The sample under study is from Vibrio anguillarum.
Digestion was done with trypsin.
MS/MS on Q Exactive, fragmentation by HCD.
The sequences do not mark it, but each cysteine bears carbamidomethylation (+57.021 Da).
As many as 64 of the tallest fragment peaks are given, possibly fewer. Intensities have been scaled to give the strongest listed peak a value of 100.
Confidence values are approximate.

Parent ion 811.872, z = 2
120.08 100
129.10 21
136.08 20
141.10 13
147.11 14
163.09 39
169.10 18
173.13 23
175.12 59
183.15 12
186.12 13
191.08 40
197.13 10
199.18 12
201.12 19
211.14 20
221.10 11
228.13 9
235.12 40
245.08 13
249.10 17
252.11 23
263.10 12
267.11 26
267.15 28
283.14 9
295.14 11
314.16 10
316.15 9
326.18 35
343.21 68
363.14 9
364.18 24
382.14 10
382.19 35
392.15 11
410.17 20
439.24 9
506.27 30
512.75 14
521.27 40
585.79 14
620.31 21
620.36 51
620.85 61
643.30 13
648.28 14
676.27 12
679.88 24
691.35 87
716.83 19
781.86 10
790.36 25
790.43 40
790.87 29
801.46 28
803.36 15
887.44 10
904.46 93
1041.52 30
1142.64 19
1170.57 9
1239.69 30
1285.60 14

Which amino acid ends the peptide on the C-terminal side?
Residue: arginine (R).

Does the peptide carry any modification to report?
Yes, it is modified: carbamylation on the N-terminus.

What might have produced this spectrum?
[+43.0058]-FFDEHNVANYPAR (prob. 90%)

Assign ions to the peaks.
120.08 F immonium, 136.08 Y immonium, 141.10 PA-CO internal, 163.09 a1, 169.10 PA internal, 175.12 y1, 191.08 b1, 245.08 DE internal, 249.10 EH-H2O internal, 252.11 HN internal, 263.10 FD internal, 267.11 EH internal, 326.18 y3-NH3, 343.21 y3, 382.14 DEH internal, 392.15 FDE internal, 506.27 y4, 512.75 y9-NH3^2, 521.27 y9^2, 585.79 y10^2, 620.31 y5, 643.30 y11^2, 691.35 y6, 716.83 y12^2, 803.36 p-NH3^2, 887.44 y8-NH3, 904.46 y8, 1041.52 y9, 1170.57 y10, 1285.60 y11

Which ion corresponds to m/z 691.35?
The ion observed at m/z 691.35 is y6. It represents the last 6 residues (ANYPAR), charge 1+.

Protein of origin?
RidA family protein (DYL72_05185, A0A191W6E1), residues 94 to 106.

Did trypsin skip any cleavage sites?
No site was missed.